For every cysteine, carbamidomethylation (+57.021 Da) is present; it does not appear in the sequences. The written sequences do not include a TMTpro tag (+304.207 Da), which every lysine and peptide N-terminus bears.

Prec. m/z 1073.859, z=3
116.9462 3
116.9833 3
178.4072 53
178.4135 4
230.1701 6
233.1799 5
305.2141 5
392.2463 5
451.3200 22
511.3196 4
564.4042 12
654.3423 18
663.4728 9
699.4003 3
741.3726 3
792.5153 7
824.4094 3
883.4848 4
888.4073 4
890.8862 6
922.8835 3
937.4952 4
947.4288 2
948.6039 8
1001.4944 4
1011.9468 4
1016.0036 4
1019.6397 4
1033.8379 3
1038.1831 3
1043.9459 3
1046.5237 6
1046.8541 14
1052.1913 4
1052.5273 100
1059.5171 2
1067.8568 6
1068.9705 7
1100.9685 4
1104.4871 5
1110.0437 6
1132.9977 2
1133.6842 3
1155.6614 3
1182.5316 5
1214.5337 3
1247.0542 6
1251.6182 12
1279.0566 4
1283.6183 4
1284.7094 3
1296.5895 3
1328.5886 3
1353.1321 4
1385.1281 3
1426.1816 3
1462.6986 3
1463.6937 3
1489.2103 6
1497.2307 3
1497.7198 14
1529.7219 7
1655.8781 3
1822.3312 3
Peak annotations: none
Candidate sequences: no reliable match

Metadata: organism=Homo sapiens. The sample: strain: HCT116; material: cell lysate; extract: soluble fraction after 48-58 °C heat gradient; multiplexed treatments: water control, O-acetyl-ADP-ribose, ADP-ribose, nicotinamide, NAD, AMP (1 mM each). Protein cleavage by trypsin. Instrument and fragmentation method: Orbitrap Fusion Lumos, HCD.